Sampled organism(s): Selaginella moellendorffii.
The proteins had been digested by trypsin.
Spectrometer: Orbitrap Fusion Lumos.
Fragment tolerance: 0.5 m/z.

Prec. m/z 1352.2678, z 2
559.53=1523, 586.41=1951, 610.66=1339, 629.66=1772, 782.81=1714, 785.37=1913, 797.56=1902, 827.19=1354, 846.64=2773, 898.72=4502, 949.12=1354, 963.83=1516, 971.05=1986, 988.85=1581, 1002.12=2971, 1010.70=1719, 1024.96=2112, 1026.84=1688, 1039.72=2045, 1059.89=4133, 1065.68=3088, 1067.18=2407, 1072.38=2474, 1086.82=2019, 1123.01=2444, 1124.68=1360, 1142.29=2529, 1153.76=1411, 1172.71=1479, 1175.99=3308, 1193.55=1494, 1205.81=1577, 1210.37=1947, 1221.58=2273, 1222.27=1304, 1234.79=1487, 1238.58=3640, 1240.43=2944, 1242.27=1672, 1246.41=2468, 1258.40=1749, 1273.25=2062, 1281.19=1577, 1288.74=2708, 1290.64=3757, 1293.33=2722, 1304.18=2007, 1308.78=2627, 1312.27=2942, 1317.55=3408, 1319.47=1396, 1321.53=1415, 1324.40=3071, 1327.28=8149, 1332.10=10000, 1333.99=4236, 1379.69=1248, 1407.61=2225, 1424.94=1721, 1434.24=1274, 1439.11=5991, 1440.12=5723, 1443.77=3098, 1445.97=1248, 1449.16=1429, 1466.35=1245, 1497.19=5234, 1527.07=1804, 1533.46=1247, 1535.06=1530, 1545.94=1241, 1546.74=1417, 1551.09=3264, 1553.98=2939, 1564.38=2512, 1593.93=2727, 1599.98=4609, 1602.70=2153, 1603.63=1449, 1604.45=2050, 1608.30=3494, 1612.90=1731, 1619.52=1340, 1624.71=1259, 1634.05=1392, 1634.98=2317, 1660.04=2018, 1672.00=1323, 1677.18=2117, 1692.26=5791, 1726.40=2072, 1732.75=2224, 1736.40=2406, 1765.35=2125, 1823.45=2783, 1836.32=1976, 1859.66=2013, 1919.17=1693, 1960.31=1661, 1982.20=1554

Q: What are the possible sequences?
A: [Gln->pyro-Glu]-QTIFLPVVGLVDPTTLKPGDLVGVNK
How sure: very strong, 98%

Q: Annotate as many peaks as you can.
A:
y6+ 629.66
y9+ 898.72
y10+ 1026.84
y14+ 1439.11
y15+ 1553.98
y16++ 827.19
y21++ 1059.89
y24++ 1246.41
b5+ 586.41
b7+ 782.81
b19+ 1960.31
b14-H2O+ 1445.97
b16-H2O+ 1660.04
y14+ iso1 1440.12

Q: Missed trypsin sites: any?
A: None present.

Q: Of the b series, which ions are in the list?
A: b5, b7 and b19.

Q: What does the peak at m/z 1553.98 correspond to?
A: Ion: y15+. m/z: 1553.98. Corresponds to the last 15 residues (DPTTLKPGDLVGVNK), charge 1+.

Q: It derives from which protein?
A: AAA+ ATPase domain-containing protein (SELMODRAFT_180681, D8QPI5), residues 111 to 136.